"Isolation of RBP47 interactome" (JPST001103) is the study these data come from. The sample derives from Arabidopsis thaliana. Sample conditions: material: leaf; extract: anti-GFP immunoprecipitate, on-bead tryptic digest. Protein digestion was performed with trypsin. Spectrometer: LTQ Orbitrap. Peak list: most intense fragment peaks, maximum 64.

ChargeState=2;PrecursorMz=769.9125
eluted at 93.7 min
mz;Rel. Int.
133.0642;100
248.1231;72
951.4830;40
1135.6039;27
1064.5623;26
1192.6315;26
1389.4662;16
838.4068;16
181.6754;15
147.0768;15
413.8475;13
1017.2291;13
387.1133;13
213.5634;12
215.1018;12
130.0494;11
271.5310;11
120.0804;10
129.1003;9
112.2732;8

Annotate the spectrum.
mz,ion
147.0768,y(1) +Q
248.1231,y(2) +T
838.4068,b(8)
951.4830,b(9) +L
1064.5623,b(10) +I
1135.6039,b(11) +A
1192.6315,b(12) +G
130.0494,y(1)-NH3
215.1018,internal VD

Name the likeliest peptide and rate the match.
  TALSHVDNLIAGVTQ, probability 99%